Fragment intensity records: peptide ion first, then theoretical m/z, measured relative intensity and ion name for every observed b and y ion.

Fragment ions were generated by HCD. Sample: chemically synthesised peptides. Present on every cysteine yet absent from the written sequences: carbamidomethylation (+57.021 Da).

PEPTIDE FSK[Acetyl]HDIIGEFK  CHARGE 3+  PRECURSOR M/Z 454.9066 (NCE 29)
147.113 30 y1
235.108 7 b2
271.640 6 b4++
294.181 70 y2
297.168 2 y5++
329.153 43 b5++
385.695 10 b6++
405.213 6 b3
479.753 28 y8++
480.245 100 y4
542.272 8 b4
564.806 23 y9++
593.329 64 y5
608.322 82 y10++
657.299 59 b5
706.413 13 y6
770.383 39 b6
821.440 20 y7
883.467 2 b7
940.489 3 b8
958.499 21 y8
1069.531 7 b9

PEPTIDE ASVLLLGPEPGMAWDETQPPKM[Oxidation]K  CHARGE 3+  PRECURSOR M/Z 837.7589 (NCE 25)
258.145 5 b3
371.229 14 b4
484.313 17 b5
597.397 8 b6
616.349 10 y5
654.419 6 b7
816.381 22 y14++
929.429 49 y16++
957.940 100 y17++
974.498 1 y8
1014.482 48 y18++
1071.024 15 y19++
1127.566 4 y20++
1275.604 2 y10
1346.641 2 y11
1631.756 2 y14

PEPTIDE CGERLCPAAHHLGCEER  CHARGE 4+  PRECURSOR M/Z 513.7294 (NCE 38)
175.119 32 y1
218.059 6 b2
252.105 7 b4++
304.162 31 y2
308.647 5 b5++
347.102 6 b3
388.663 7 b6++
426.200 4 y11+++
433.204 4 y3
437.189 1 b7++
450.703 37 y7++
472.707 1 b8++
503.203 19 b4
519.233 19 y8++
554.751 10 y9++
576.755 5 b10++
590.270 13 y10++
593.235 9 y4
616.287 25 b5
631.293 11 y16+++
638.796 22 y11++
650.256 100 y5
763.340 91 y6
776.318 11 b6
900.399 58 y7
944.408 2 b8
1015.445 15 b9
1037.458 8 y8
1108.495 2 y9
1152.504 2 b10

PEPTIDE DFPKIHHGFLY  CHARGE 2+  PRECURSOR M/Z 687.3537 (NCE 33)
182.081 32 y1
263.103 23 b2
295.165 33 y2
360.155 4 b3
438.230 6 b7++
442.234 2 y3
466.741 36 b8++
488.250 3 b4
499.255 1 y4
507.780 6 y8++
540.275 33 b9++
556.306 100 y9++
596.817 14 b10++
601.334 11 b5
629.840 15 y10++
636.314 39 y5
738.393 13 b6
773.373 21 y6
875.452 5 b7
886.457 17 y7
932.474 2 b8
1014.552 13 y8
1079.542 3 b9
1111.605 31 y9

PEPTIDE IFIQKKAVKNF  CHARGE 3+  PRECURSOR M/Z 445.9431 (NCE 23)
166.086 4 y1
261.160 12 b2
280.129 2 y2
481.793 6 y8++
528.850 4 b9++
538.335 94 y9++
578.330 4 y5
585.872 2 b10++
611.869 100 y10++

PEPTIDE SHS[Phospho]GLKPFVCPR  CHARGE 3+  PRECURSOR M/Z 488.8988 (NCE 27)
175.119 6 y1
225.098 53 b2
272.172 9 y2
345.652 5 b6++
388.200 100 y6++
392.097 4 b3
394.179 7 b7++
432.202 22 y3
449.118 8 b4
452.247 17 y7++
467.713 7 b8++
531.271 46 y4
537.300 15 y9++
562.202 36 b5
620.799 32 y10++
678.339 39 y5
690.297 16 b6
775.392 98 y6

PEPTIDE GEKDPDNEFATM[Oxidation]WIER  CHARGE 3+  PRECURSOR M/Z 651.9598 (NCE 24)
175.119 19 y1
187.071 10 b2
304.162 30 y2
315.166 4 b3
375.684 11 y5++
378.662 6 b7++
417.246 23 y3
426.208 40 y6++
430.193 20 b4
443.183 36 b8++
461.726 14 y7++
516.717 28 b9++
527.246 1 b5
535.260 25 y8++
552.236 25 b10++
602.759 12 b11++
603.325 60 y4
642.273 14 b6
676.277 7 b12++
750.360 38 y5
756.316 20 b7
762.843 5 y12++
769.317 6 b13++
820.357 1 y13++
825.859 4 b14++
851.408 94 y6
884.404 10 y14++
885.358 74 b8
890.380 2 b15++
922.445 100 y7
1032.427 19 b9
1069.514 32 y8
1103.464 14 b10
1204.512 1 b11

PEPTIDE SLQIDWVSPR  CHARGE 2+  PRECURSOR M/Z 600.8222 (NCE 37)
175.119 12 y1
201.123 32 b2
272.172 18 y2
329.182 21 b3
359.204 40 y3
458.272 34 y4
644.352 100 y5
759.378 84 y6
872.462 60 y7
1000.521 38 y8